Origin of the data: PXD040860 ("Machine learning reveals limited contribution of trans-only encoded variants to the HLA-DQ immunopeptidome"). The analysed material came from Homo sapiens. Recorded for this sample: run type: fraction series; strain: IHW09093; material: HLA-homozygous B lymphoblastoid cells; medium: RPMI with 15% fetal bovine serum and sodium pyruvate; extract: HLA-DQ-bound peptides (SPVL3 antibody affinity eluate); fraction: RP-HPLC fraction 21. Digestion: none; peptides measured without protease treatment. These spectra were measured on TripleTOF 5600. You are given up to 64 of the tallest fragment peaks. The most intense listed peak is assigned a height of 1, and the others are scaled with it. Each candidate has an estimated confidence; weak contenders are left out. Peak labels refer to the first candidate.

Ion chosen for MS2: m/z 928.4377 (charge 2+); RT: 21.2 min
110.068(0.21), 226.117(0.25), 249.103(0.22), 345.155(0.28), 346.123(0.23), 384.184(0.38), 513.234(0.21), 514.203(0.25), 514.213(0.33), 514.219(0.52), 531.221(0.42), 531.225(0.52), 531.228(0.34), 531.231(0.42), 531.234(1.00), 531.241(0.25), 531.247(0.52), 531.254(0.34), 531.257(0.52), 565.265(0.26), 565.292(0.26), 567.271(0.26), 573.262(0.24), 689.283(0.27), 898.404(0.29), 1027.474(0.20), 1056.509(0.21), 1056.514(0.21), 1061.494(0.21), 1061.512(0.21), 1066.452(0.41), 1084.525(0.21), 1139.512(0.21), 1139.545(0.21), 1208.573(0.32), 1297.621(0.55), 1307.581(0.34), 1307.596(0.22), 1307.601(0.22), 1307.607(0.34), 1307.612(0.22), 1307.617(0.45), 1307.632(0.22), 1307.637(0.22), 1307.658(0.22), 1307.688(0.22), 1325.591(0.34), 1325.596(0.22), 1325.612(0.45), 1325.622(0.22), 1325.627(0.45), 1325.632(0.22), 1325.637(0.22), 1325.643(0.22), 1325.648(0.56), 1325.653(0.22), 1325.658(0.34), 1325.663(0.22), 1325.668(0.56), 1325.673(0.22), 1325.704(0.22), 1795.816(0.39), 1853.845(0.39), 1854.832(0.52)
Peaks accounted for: y2 at 249.103 | y3-17 at 346.123 | y5-18 at 513.234 | y5-17 at 514.213 | y5 at 531.241 | b10 at 1139.512 | b11-18 at 1208.573 | a12 at 1297.621 | b12-18 at 1307.617 | b12 at 1325.627
Possible sequences:
- LQPWHSFGADSVPANTE (confidence 0.60)
Observed mass: 1854.861 Da